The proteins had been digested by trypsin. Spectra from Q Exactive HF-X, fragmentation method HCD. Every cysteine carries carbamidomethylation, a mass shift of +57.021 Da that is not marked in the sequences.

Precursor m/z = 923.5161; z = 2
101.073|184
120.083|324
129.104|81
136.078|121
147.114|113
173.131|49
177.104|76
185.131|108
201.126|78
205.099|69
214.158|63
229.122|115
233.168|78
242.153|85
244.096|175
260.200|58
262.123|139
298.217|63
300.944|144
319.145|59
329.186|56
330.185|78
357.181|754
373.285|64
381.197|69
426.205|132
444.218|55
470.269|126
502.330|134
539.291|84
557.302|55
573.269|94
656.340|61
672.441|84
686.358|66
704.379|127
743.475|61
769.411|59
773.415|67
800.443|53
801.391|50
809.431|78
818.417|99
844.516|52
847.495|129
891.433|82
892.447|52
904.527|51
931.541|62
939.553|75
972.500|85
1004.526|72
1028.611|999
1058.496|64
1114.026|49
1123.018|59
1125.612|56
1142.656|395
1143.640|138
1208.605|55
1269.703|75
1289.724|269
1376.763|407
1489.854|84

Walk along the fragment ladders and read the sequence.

The 2+ precursor at m/z 923.5161 corresponds to a neutral mass of 1845.018 Da.

y fragments, read from the C-terminus, starting with one water and one proton (19.018):
y1 147.114: +128.096 = K
y2 260.200: +113.086 = L/I
y3 373.285: +113.085 = L/I
y4 502.330: +129.045 = E
y6 672.441: +170.111 = a gap, perhaps A + V, or G + L/I
y7 743.475: +71.034 = A
y8 844.516: +101.041 = T
y10 1028.611: +184.095 = a gap, perhaps P + S
y11 1142.656: +114.045 = N
y12 1289.724: +147.068 = F
y13 1376.763: +87.039 = S
y14 1489.854: +113.091 = L/I
From the final y ion to the full peptide (MH+): 356.17 = an open gap

Reading the b ions from the N-terminus, with a proton (1.007) as the start:
b2 229.122: +228.115 = a gap, perhaps D + L/I, or E + V
b3 357.181: +128.059 = Q
b4 470.269: +113.088 = L/I
b5 557.302: +87.033 = S
b6 704.379: +147.077 = F
b7 818.417: +114.038 = N

That gives [228.115 Da]QLSFN[184.095 Da]TA[170.111 Da]ELLK; these steps do not settle the rest. Mass does not tell L from I, so L stands for either.

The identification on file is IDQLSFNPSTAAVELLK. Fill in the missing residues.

The gap of 228.115 is ID, calculated 228.111.
The gap of 184.095 is PS, calculated 184.085.
The gap of 170.111 is AV, calculated 170.106.
The peptide's calculated mass is 1844.988 Da.

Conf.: confident
Annotation:
101.073 → imm Q
120.083 → imm F
129.104 → y1-H2O
147.114 → y1
201.126 → a2
214.158 → internal-QL-CO
229.122 → b2
242.153 → internal-QL
244.096 → internal-DQ
260.200 → y2
262.123 → internal-FN
329.186 → a3
357.181 → b3
373.285 → y3
470.269 → b4
502.330 → y4
539.291 → b5-H2O
557.302 → b5
672.441 → y6
686.358 → b6-H2O
704.379 → b6
743.475 → y7
800.443 → y15-H2O²⁺
801.391 → b7-NH3
818.417 → b7
844.516 → y8
1028.611 → y10
1142.656 → y11
1289.724 → y12
1376.763 → y13
1489.854 → y14